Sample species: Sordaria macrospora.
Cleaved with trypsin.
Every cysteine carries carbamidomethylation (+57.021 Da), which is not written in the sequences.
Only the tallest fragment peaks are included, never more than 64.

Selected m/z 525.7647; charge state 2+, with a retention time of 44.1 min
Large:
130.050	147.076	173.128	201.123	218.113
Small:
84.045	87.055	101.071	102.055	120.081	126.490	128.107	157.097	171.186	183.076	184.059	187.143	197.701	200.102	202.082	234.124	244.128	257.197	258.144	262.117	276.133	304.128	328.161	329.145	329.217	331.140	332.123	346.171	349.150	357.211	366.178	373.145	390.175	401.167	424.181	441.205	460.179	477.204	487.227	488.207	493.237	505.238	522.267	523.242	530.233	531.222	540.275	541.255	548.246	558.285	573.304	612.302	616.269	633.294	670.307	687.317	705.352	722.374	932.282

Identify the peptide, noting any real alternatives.
SIGVSNFQAQ
ID confidence: near certain, 99%

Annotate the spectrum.
147.076 y1 +Q | 218.113 y2 +A | 346.171 y3 +Q | 493.237 y4 +F | 201.123 b2 +SI | 258.144 b3 +G | 357.211 b4 +V | 558.285 b6 +SN | 705.352 b7 +F | 130.050 y1-NH3 | 200.102 y2-H2O | 328.161 y3-H2O | 329.145 y3-NH3 | 540.275 b6-H2O | 541.255 b6-NH3 | 173.128 a2 | 329.217 a4 | 157.097 GV internal | 202.082 SN internal | 234.124 NF-CO internal | 244.128 GVS internal | 262.117 NF internal | 276.133 FQ internal | 331.140 SNF-H2O internal | 349.150 SNF internal | 390.175 NFQ internal | 477.204 SNFQ internal | 84.045 imm. Q-NH3 | 87.055 imm. N | 101.071 imm. Q | 120.081 imm. F

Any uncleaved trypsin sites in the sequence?
The peptide contains none.

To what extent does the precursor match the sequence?
The error is +0.6 ppm relative to the theoretical m/z of 525.7644.